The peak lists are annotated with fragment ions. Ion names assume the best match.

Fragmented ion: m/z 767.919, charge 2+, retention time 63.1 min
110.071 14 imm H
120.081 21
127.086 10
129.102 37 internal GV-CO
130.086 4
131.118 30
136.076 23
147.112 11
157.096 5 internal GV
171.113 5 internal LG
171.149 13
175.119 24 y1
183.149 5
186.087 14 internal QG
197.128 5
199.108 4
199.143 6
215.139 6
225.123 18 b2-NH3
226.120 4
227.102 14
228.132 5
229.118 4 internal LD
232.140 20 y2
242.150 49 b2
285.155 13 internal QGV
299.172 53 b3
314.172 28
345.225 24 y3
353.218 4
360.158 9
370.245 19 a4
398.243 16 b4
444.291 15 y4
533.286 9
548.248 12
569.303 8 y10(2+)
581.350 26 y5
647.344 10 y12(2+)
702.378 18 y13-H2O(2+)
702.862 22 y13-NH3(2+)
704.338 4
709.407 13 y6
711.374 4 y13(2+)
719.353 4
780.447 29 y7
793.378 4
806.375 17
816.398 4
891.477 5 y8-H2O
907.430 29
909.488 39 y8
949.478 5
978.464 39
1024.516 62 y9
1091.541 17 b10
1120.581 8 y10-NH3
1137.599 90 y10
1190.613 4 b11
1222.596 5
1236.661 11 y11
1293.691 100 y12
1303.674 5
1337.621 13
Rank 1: IQGVLDEAQHVLGR, 0.99
Mods: none | Chemical formula: C66H111N21O21 | Share of listed intensity explained: 70% | Observed mass: 1533.823 Da | Residues the ladder does not order: none
Apparently also in the isolation window: VVDMLATSADVVC(cam)R, 2+, precursor 768.38. Ions: 199.143 is b2, 314.172 is b3, 533.286 is y4, 719.353 is y6, 907.430 is y8, 978.464 is y9, 1222.596 is y11, 1337.621 is y12

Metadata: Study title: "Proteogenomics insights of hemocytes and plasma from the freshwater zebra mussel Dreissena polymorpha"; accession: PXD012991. Biological source: Dreissena polymorpha. Digest: trypsin. The mass spectrometer used for acquisition was Q Exactive.